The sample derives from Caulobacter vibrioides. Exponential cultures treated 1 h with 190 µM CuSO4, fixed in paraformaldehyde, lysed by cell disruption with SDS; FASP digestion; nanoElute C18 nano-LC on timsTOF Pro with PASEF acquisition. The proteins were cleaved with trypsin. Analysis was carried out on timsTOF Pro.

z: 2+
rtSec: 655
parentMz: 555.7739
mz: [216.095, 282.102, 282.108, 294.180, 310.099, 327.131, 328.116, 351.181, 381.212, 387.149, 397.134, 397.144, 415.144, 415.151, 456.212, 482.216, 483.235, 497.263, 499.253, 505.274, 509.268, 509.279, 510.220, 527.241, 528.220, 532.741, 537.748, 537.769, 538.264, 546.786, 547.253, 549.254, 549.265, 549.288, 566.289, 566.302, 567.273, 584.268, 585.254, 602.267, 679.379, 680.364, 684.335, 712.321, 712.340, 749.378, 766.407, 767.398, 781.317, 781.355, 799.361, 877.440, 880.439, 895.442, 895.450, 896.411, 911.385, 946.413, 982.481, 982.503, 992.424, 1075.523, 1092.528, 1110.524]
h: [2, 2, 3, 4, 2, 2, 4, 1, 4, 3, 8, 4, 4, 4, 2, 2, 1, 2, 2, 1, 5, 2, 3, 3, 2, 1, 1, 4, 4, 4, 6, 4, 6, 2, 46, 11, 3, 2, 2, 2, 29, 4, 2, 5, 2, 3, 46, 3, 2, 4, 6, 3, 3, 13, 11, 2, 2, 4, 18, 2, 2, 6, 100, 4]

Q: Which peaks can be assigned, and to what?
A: y7+ at 766.407, y5+ at 566.289, y6+ at 679.379, y9+ at 982.481, y8+ at 895.450, y5-NH3+ at 549.265, parent-NH3++ at 547.253, b8-H2O+ at 799.361, y4+ at 509.268, b7-H2O+ at 712.321, y2+ at 294.180, b9-H2O+ at 946.413, b3-NH3+ at 328.116, y3+ at 381.212, b4-NH3+ at 415.144, b5-H2O+ at 527.241, y8-H2O+ at 877.440, y7-NH3+ at 749.378, b3-H2O+ at 327.131, b5-NH3+ at 528.220, b6-NH3+ at 585.254, b6+ at 602.267, b2+ at 216.095, b6-H2O+ at 584.268, y9-NH3++ at 483.235

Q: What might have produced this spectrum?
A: QSESLGQSFK
Est. probability: 0.99